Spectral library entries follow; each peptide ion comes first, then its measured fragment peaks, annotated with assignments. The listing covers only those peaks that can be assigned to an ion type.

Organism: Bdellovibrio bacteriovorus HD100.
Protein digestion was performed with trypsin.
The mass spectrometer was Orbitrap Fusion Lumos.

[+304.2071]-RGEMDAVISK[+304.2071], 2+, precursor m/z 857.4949
305.216 14.7 (whole tag)
451.322 25.0 (y1)
461.318 12.4 (b1)
538.352 22.5 (y2)
651.437 11.5 (y3)
821.546 39.1 (y5)
848.985 56.0 (parent-NH3++)
893.446 100.0 (b5)
1063.562 9.7 (b7)
Chance of being right: 99%

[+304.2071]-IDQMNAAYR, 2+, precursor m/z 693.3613
175.119 20.3 (y1)
305.215 16.5 (whole tag)
321.155 14.6 (y2-NH3)
338.182 5.3 (y2)
390.304 9.2 (a1)
392.192 4.9 (y3-NH3)
409.219 7.3 (y3)
418.297 16.7 (b1)
480.255 9.5 (y4)
489.175 3.2 (internal-DQMN)
533.326 24.5 (b2)
577.272 10.4 (y5-NH3)
594.294 4.6 (y5)
661.383 28.8 (b3)
725.336 3.6 (y6)
792.424 12.2 (b4)
836.376 9.2 (y7-NH3)
853.397 100.0 (y7)
906.466 12.1 (b5)
951.397 5.3 (y8-NH3)
968.423 23.9 (y8)
977.503 14.0 (b6)
1048.536 16.0 (b7)
Chance of being right: 99%

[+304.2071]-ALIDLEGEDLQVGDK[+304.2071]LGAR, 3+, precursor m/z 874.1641
305.213 30.3 (whole tag)
376.251 87.1 (b1)
424.785 26.3 (y5++)
489.334 45.2 (b2)
602.416 42.0 (b3)
624.373 22.6 (y9++)
680.912 29.9 (y10++)
681.413 33.6 (y10++ isotope)
717.444 100.0 (b4)
848.559 34.8 (y5)
952.523 26.1 (y15++)
953.016 37.8 (y15++ isotope)
959.569 49.9 (b6)
1020.599 30.0 (y7)
1260.657 46.3 (b9)
Chance of being right: 99%